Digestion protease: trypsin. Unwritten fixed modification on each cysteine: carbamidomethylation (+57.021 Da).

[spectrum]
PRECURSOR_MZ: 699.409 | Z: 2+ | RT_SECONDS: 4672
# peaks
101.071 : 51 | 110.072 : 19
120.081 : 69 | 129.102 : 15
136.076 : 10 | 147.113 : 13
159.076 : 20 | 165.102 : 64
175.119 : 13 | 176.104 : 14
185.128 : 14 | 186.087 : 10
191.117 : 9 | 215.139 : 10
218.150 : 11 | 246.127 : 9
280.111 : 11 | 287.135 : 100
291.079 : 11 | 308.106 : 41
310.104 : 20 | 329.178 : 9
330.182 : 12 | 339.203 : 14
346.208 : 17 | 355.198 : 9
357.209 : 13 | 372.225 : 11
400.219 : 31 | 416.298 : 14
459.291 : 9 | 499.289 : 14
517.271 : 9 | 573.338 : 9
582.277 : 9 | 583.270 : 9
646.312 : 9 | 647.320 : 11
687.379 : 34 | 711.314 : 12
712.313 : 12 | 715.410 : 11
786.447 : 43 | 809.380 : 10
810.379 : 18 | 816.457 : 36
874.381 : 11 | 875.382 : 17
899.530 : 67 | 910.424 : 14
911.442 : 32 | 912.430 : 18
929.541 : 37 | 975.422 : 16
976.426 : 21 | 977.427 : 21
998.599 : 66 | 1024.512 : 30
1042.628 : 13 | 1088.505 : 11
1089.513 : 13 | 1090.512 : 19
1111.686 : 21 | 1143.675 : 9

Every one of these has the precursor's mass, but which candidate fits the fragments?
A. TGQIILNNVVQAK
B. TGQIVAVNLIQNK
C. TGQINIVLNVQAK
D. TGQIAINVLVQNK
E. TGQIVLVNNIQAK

The answer is E.

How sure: near certain
Fragment ions: imm. Q (101.07); y1-H2O+ (129.10); y1+ (147.11); b2+ (159.08); y2+ (218.15); b3+ (287.14); y3-NH3+ (329.18); y3+ (346.21); a4+ (372.23); b4+ (400.22); y4+ (459.29); b5+ (499.29); y5+ (573.34); y6+ (687.38); y7+ (786.45); y8+ (899.53); y9+ (998.60); y10+ (1111.69)
Another precursor seems to contribute: IAATILTSPDLRK (2+, m/z 699.92): b2+ (185.13); y3+ (416.30); y6+ (715.41); y7+ (816.46); y8+ (929.54); y9+ (1042.63); y10+ (1143.68)